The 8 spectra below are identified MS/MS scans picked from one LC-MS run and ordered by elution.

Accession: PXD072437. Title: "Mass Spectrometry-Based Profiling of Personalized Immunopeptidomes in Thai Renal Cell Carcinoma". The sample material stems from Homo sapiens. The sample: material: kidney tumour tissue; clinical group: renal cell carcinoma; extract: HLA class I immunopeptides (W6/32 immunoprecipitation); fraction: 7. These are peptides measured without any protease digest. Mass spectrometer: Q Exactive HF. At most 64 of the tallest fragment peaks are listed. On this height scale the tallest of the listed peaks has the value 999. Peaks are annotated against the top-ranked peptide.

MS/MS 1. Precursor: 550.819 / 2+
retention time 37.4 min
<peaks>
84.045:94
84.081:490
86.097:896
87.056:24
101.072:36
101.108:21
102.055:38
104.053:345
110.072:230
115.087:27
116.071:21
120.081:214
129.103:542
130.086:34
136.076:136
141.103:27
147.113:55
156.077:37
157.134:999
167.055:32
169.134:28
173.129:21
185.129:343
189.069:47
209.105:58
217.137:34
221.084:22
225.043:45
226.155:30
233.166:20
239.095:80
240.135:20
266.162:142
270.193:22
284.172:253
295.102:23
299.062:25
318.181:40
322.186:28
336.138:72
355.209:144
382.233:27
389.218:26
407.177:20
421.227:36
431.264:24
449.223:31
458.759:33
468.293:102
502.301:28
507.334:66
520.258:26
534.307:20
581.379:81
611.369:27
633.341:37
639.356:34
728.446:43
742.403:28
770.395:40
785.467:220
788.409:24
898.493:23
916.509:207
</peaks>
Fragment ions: 84.081: imm. K-NH3, 86.097: imm. L/I, 101.108: imm. K, 104.053: imm. M, 110.072: imm. H, 120.081: imm. F, 129.103: y1-H2O+, 130.086: y1-NH3+, 147.113: y1+, 157.134: a2+, 185.129: b2+, 189.069: internal MG, 209.105: internal AH, 266.162: y2-H2O+, 284.172: y2+, 318.181: internal GFI, 322.186: internal LAH, 336.138: internal MGF, 355.209: y3+, 431.264: internal GFIL, 449.223: internal IMGF, 458.759: y8++, 468.293: y4+, 520.258: b5+, 581.379: y5+, 633.341: b6+, 728.446: y6+, 785.467: y7+, 916.509: y8+
Shortlist:
1) AIMGFILAHK - 0.99
Formula: C52H85N13O11S
Monoisotopic mass: 1099.6212 Da

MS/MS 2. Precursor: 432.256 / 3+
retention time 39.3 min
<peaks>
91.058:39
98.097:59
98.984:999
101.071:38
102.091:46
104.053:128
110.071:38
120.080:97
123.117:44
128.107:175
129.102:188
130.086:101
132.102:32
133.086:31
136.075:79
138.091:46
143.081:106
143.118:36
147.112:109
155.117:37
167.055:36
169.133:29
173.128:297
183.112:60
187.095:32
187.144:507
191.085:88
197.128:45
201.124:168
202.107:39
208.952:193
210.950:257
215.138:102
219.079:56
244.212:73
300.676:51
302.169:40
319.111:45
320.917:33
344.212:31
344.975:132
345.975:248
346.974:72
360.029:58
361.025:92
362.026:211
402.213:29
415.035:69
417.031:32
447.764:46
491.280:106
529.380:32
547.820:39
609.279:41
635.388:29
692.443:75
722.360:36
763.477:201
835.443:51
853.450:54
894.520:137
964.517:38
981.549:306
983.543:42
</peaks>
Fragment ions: 104.053: imm. M, 129.102: y1-H2O+, 130.086: y1-NH3+, 136.075: imm. Y, 147.112: y1+, 173.128: a2+, 183.112: b2-H2O+, 187.144: y3++, 201.124: b2+, 302.169: internal TLS, 447.764: y7++, 491.280: y8++, 529.380: y4+, 547.820: y9++, 692.443: y5+, 763.477: y6+, 894.520: y7+, 964.517: y8-NH3+, 981.549: y8+
Shortlist:
1) VTLSMAYRLLK - 0.99
Formula: C59H103N15O15S
Monoisotopic mass: 1293.7479 Da

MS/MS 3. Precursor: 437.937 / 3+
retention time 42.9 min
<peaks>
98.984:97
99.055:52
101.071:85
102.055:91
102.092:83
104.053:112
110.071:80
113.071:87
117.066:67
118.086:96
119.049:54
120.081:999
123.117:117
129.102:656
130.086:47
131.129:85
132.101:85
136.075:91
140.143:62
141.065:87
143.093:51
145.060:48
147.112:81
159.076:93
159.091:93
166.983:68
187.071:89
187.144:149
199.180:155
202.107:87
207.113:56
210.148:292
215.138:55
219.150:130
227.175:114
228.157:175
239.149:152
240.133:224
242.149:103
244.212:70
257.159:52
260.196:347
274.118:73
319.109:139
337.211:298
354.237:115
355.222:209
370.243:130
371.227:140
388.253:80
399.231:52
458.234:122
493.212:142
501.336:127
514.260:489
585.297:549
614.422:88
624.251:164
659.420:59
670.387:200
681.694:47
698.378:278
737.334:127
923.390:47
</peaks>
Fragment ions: 101.071: imm. Q, 102.055: imm. E, 132.101: y1+, 260.196: y2+, 370.243: y3-H2O+, 371.227: y3-NH3+, 388.253: y3+, 399.231: b3+, 501.336: y4+, 514.260: b4+, 585.297: b5+, 614.422: y5+, 670.387: a6+, 698.378: b6+
Shortlist:
1) RELDALLIQKL - 0.99
Formula: C59H106N16O17
Monoisotopic mass: 1310.7922 Da

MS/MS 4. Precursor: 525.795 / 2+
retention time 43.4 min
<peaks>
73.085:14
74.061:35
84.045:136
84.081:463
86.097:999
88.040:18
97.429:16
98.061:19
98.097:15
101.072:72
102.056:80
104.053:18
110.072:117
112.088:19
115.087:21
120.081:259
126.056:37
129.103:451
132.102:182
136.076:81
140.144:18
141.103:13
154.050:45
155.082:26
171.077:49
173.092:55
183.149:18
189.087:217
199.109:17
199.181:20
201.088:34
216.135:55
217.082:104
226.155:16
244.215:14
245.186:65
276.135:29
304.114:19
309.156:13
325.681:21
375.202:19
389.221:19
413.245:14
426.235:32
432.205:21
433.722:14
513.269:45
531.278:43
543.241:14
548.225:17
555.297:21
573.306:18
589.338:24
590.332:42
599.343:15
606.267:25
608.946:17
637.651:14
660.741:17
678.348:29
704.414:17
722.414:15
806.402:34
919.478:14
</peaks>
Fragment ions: 84.045: imm. E-H2O, 84.081: imm. K-NH3, 86.097: imm. L/I, 101.072: imm. Q, 102.056: imm. E, 120.081: imm. F, 132.102: y1+, 189.087: a2+, 216.135: internal SK, 217.082: b2+, 245.186: y2+, 276.135: internal FQ, 304.114: b3+, 375.202: internal VFQ, 389.221: internal FQL, 432.205: b4+, 513.269: b5-H2O+, 531.278: b5+, 678.348: b6+, 806.402: b7+
Shortlist:
1) SESKVFQLL - 0.99
Formula: C48H79N11O15
Monoisotopic mass: 1049.5757 Da

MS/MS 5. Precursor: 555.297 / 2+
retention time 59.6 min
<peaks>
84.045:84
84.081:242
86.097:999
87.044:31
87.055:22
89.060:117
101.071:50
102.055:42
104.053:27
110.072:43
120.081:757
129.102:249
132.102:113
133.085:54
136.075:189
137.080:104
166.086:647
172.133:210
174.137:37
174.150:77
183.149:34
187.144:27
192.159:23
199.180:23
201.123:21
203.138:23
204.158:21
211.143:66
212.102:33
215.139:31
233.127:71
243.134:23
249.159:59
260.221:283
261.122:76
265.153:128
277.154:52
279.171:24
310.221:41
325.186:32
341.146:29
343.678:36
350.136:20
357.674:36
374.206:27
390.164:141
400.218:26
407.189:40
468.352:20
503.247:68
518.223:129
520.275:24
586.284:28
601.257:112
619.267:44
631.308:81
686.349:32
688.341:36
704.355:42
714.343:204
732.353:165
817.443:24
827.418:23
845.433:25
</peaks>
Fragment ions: 84.045: imm. E-H2O, 86.097: imm. L/I, 101.071: imm. Q, 102.055: imm. E, 120.081: imm. F, 136.075: imm. Y, 166.086: y1+, 183.149: a2+, 187.144: internal TI-CO, 211.143: b2+, 215.139: internal TI, 233.127: internal PY-CO, 261.122: internal PY, 265.153: y2+, 374.206: b3+, 390.164: internal PYE, 503.247: b4+, 518.223: internal PYEQ, 619.267: internal PYEQT, 631.308: b5+, 704.355: a6+, 714.343: b6-H2O+, 732.353: b6+, 817.443: a7+, 827.418: b7-H2O+, 845.433: b7+
Shortlist:
1) LPYEQTIVF - 0.99
Formula: C54H80N10O15
Monoisotopic mass: 1108.5805 Da

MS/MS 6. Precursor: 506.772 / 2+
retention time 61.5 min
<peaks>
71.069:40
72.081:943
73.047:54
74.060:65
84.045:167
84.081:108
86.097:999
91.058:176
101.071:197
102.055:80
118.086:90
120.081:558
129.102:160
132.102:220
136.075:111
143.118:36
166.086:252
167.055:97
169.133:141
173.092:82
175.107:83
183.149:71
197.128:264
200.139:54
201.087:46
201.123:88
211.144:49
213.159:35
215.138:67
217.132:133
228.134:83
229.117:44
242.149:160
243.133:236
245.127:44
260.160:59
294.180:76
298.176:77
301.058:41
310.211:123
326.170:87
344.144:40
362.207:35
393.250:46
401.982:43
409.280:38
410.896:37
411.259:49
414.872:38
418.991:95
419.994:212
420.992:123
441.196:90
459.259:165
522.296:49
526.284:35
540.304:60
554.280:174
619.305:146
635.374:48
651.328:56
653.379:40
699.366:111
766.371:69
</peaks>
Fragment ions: 72.081: imm. V, 84.045: imm. E-H2O, 86.097: imm. L/I, 102.055: imm. E, 120.081: imm. F, 166.086: y1+, 169.133: internal PV-CO, 183.149: internal PL-CO, 197.128: internal PV, 201.123: a2+, 211.144: internal PL, 229.117: b2+, 294.180: internal PPV, 326.170: internal DPL, 344.144: b3+, 362.207: y3+, 441.196: b4+, 459.259: y4+, 526.284: a5+, 554.280: b5+, 651.328: b6+
Shortlist:
1) VEDPLPPVF - 0.99
Formula: C49H73N9O14
Monoisotopic mass: 1011.5277 Da

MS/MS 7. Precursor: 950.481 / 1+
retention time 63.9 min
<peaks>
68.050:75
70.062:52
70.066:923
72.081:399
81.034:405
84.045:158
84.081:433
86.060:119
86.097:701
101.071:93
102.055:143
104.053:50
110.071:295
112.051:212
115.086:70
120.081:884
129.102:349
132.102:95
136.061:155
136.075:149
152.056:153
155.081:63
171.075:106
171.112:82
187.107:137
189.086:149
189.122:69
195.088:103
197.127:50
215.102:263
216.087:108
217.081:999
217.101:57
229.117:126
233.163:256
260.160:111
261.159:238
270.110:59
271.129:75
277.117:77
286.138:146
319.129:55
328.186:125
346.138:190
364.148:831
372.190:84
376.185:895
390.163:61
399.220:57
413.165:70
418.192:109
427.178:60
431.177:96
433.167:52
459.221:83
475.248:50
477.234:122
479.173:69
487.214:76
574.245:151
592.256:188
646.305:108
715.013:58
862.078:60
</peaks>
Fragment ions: 72.081: imm. V, 84.045: imm. E-H2O, 86.097: imm. L/I, 102.055: imm. E, 120.081: imm. F, 132.102: y1+, 171.112: y2-H2O+, 189.086: a2+, 189.122: y2+, 217.081: b2+, 260.160: y3+, 286.138: internal DVA, 328.186: internal LDV, 364.148: b3+, 376.185: internal FLD, 399.220: internal LDVA, 459.221: b4-H2O+, 477.234: b4+, 574.245: b5-H2O+, 592.256: b5+
Shortlist:
1) SEFLDVAGL - 0.98
Formula: C43H67N9O15
Monoisotopic mass: 949.4757 Da

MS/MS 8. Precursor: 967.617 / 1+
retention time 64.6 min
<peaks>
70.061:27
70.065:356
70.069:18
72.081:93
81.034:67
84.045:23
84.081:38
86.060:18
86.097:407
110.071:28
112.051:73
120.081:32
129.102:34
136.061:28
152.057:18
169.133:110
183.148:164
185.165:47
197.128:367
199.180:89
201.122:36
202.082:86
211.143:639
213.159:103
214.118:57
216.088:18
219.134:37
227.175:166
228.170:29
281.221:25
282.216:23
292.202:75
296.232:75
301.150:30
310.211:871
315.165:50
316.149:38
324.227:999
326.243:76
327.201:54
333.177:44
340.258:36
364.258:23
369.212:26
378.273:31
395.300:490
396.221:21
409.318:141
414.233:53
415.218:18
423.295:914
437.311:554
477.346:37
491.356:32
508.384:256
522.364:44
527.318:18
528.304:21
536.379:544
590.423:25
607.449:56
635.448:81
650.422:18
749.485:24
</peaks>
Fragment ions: 70.065: imm. P, 72.081: imm. V, 86.097: imm. L/I, 169.133: a2+, 183.148: internal PL-CO, 185.165: internal IV-CO, 197.128: b2+, 199.180: internal LI-CO, 201.122: y2-H2O+, 202.082: internal NS, 211.143: internal PL, 213.159: internal IV, 214.118: internal VN, 219.134: y2+, 227.175: internal LI, 282.216: a3+, 301.150: internal VNS, 310.211: b3+, 315.165: y3-H2O+, 324.227: internal PLI, 326.243: internal IIV, 327.201: internal IVN, 333.177: y3+, 340.258: internal LII, 395.300: a4+, 414.233: y4-H2O+, 415.218: y4-NH3+, 423.295: b4+, 437.311: internal PLII, 508.384: a5+, 527.318: y5-H2O+, 528.304: y5-NH3+, 536.379: b5+, 607.449: a6+, 635.448: b6+, 650.422: internal PLIIVN, 749.485: b7+
Shortlist:
1) VPLIIVNSI - 0.99
Formula: C46H82N10O12
Monoisotopic mass: 966.6114 Da